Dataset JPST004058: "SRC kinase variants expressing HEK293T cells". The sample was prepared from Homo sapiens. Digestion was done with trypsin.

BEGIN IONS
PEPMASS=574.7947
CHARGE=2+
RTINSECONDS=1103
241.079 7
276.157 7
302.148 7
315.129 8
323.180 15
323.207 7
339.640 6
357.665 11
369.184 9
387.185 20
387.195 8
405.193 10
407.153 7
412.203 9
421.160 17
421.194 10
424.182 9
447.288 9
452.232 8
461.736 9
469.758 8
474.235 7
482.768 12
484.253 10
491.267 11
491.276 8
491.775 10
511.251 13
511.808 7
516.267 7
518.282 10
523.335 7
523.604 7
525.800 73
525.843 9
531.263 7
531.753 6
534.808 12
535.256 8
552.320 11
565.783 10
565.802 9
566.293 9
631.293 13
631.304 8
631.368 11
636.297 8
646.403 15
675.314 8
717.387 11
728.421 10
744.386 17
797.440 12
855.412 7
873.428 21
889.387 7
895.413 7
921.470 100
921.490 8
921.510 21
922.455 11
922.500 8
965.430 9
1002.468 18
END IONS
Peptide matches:
* PRS[Phospho]PILEEK, confident
Calculated mass: 1147.5638 Da
Precursor error: +9.6 ppm
Bond coverage: 7 of 8
From protein: Nucleosome-remodeling factor subunit BPTF (BPTF, Q12830)
Location: 214-222
Stretches of unproven order: P1-R2
Assignments:
mz,ion
525.800,precursor-H3PO4++
873.428,b7
387.185,y3-H2O
1002.468,b8
744.386,b6
421.160,b3
323.180,b3-H3PO4
646.403,b6-H3PO4
631.293,b5
797.440,y7-H3PO4
631.368,y5
405.193,y3
565.783,precursor-H2O++
728.421,y6
518.282,y4
276.157,y2
855.412,b7-H2O
895.413,y7